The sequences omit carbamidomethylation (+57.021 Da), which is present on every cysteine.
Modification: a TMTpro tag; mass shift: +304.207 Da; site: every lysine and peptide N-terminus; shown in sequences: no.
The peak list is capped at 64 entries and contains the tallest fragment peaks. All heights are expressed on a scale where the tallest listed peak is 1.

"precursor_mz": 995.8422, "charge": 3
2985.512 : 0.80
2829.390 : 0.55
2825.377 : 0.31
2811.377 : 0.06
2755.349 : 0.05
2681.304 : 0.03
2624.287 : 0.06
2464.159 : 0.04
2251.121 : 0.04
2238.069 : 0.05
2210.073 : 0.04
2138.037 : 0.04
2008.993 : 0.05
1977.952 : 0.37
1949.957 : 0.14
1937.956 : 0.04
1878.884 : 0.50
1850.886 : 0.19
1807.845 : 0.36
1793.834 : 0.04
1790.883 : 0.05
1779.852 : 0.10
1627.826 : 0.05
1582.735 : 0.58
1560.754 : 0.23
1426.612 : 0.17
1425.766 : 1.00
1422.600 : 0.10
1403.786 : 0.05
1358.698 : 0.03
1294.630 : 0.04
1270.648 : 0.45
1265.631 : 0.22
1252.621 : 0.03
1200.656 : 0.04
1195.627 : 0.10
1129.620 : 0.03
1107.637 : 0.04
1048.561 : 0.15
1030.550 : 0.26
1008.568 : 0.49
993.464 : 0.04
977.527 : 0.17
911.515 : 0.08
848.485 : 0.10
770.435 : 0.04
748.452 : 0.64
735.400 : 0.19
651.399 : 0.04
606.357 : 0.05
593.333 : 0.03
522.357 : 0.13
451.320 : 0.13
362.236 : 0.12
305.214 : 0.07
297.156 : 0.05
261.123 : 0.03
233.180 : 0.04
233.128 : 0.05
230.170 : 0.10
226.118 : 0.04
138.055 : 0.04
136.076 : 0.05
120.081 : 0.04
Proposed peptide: GPFELEAFYSDPQAVPYPEAK with a sodium ion in place of a proton (+21.982 Da); the site is not settled
Posterior probability: 90%
From protein: Heat shock protein 105 kDa (Hsph1, Q66HA8)
Residues: 438-458
Observed mass: 2984.505 Da
Ion assignments:
451.320: y1
522.357: y2
651.399: y3
748.452: y4
911.515: y5
1008.568: y6
1107.637: y7
1403.786: y10
1627.826: y12
1790.883: y13
1937.956: y14
2008.993: y15
2138.037: y16
2251.121: y17
2624.287: y20
362.236: b1
606.357: b3
735.400: b4
848.485: b5
977.527: b6
1048.561: b7
1195.627: b8
1358.698: b9
1582.735: b11
1807.845: b13
1878.884: b14
1977.952: b15
2238.069: b17
2464.159: b19
1030.550: b7-H2O
1779.852: a13
1850.886: a14
1949.957: a15
2210.073: a17
2985.512: precursor
226.118: internal PQ
233.128: internal PY-CO
261.123: internal PY
297.156: internal PQA
120.081: imm. F
136.076: imm. Y
305.214: tag ion

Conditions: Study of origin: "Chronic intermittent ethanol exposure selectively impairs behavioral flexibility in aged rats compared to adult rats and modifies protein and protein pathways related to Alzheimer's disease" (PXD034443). The biological material was derived from Rattus norvegicus. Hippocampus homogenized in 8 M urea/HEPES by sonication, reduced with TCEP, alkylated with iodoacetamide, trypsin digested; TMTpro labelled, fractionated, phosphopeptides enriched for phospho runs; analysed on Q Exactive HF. The sample: material: hippocampus; time: young adult (8 weeks old at start); tmt mix: ethanol gavage and water gavage rats; fraction: 24. enzyme=trypsin. Which instrument? Q Exactive HF.